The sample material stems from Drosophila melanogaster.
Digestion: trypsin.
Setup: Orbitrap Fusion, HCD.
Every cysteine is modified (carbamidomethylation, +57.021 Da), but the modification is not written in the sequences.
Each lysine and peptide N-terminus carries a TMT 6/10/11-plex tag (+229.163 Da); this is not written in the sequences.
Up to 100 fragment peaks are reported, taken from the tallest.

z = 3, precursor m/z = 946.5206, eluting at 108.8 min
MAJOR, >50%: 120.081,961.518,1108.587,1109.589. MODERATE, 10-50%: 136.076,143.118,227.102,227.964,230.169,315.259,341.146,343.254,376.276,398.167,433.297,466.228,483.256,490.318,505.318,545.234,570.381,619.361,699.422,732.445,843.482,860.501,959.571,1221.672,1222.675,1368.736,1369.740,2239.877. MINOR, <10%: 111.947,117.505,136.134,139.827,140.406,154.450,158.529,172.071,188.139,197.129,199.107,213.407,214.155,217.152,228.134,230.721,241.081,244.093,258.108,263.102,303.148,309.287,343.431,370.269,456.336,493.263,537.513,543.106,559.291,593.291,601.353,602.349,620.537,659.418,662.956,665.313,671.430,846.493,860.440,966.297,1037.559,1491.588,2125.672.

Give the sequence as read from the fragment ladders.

Neutral mass 2836.540 Da (precursor m/z 946.5206, 3+).

The y ladder begins at 19.018 (water plus a proton) and is read from the C-terminus:
y1 376.276: +357.258 = K(+229.16)
y2 433.297: +57.021 = G
y3 490.318: +57.021 = G
y4 619.361: +129.043 = E
y5 732.445: +113.084 = L/I
y6 860.501: +128.056 = Q
y7 959.571: +99.070 = V
Intact peptide (MH+) less the final y ion: 1877.98 = an open gap

b ladder, starting at 1.007 for a proton, read from the N-terminus:
b1 343.254: +342.247 = L/I with the terminal +229.16
b2 456.336: +113.082 = L/I
b3 570.381: +114.045 = N
b4 699.422: +129.041 = E
b5 846.493: +147.071 = F
b6 961.518: +115.025 = D
b7 1108.587: +147.069 = F
b8 1221.672: +113.085 = L/I
b9 1368.736: +147.064 = F

Given the precursor mass, the b ion at 1368.736 and the y ion at 959.571 break bonds that are 510.25 apart: an open gap

These steps get as far as LLNEFDFLF<510.25>VQLEGGK, leaving the gaps open. Any L could be I.

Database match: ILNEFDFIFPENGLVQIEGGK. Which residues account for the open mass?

Gap 510.25 -> PENGL (510.244)
Peptide mass: 2836.542 Da (calculated).

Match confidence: 99%
Matched peaks:
120.08 → immonium F
172.07 → int. NG
199.11 → int. PE-28
217.15 → y2(2+)
227.10 → int. PE
228.13 → int. LN
230.17 → tag ion
244.09 → int. NE
263.10 → int. FD
315.26 → a1
341.15 → int. PEN
343.25 → b1
376.28 → y1
398.17 → int. PENG
433.30 → y2
456.34 → b2
490.32 → y3
570.38 → b3
601.35 → y4-18
619.36 → y4
671.43 → a4
699.42 → b4
732.45 → y5
843.48 → y6-17
846.49 → b5
860.50 → y6
959.57 → y7
961.52 → b6
1108.59 → b7
1109.59 → b7 isotope
1221.67 → b8
1222.68 → b8 isotope
1368.74 → b9
1369.74 → b9 isotope